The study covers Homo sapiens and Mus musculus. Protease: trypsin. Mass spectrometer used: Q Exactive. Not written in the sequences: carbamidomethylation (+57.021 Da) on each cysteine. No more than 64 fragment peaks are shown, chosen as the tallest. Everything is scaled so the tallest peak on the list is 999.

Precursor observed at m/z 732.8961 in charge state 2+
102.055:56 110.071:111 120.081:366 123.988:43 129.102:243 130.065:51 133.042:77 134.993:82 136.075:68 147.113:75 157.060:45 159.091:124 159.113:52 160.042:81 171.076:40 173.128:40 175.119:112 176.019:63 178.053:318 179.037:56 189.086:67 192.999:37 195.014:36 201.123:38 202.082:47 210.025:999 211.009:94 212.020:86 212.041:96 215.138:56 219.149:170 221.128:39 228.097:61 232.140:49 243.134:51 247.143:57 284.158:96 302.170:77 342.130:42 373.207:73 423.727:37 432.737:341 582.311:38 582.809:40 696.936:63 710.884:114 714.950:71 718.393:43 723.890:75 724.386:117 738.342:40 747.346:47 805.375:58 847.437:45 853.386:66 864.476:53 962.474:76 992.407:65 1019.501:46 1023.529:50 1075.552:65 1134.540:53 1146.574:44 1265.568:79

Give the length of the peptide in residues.
13 residues in total.

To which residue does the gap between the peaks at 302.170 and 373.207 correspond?
The spacing of 71.037 matches alanine (A), whose residue mass is 71.037.

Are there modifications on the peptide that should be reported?
No modifications to list.

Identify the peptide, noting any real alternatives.
TSLALDESLFRGR, high

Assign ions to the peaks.
120.08  imm(F)
432.74  y7(2+)
724.39  parent-NH3(2+)
175.12  y1
284.16  b3-H2O
302.17  b3
962.47  y8-NH3
723.89  parent-H2O(2+)
373.21  b4
189.09  b2
1075.55  y9-NH3
102.06  imm(E)
232.14  y2
847.44  y7-NH3
718.39  y6-NH3
171.08  b2-H2O
582.81  y10(2+) isotope
582.31  y10(2+)

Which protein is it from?
Polyadenylate-binding protein 2 (PABPN1, Q86U42, Homo sapiens), residues 228 to 240 (shared; other genes: 3).